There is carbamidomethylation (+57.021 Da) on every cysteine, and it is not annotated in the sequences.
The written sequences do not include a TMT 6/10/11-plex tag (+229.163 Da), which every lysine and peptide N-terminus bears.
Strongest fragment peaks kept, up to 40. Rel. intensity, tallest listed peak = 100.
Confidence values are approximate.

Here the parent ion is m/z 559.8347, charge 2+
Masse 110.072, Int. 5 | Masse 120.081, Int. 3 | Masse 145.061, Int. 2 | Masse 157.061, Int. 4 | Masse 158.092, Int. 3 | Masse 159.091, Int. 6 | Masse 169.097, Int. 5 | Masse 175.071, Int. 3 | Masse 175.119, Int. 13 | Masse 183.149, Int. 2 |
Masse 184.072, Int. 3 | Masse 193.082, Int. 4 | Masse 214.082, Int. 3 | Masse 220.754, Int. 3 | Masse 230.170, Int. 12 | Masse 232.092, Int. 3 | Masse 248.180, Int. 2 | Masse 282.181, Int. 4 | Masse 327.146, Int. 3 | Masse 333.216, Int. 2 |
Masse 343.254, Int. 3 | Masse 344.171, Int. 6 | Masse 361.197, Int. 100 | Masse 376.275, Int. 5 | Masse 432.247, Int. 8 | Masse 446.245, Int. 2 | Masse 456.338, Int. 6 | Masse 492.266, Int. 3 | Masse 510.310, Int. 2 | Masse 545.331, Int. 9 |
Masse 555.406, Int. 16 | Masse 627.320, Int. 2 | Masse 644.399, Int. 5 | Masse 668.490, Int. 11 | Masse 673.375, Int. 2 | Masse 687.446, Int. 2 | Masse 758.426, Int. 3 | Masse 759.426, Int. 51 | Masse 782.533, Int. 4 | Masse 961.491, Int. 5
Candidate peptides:
- ILVINSGSS: 0.99
PTMs: only the fixed ones
Theoretical neutral mass: 1117.6546 Da
Matched intensity: 19%
Protein: Acetate kinase (ackA, A0A6P1ZHA9)
Residues: 3-11
Protein's organism: Oceanidesulfovibrio marinus
Stretches of unproven order: S6-G7
Fragment assignments:
- 175.071: y2-H2O
- 193.082: y2
- 230.170: intact tag
- 232.092: y3-H2O
- 343.254: b1
- 456.338: b2
- 555.406: b3
- 668.490: b4
- 782.533: b5

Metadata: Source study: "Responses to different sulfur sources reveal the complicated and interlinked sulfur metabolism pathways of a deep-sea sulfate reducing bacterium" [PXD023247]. Sample from Oceanidesulfovibrio marinus. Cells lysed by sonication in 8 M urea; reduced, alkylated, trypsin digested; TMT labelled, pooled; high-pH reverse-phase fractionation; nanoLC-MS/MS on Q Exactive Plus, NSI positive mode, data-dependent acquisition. The digestion used trypsin. Setup: Q Exactive Plus, HCD.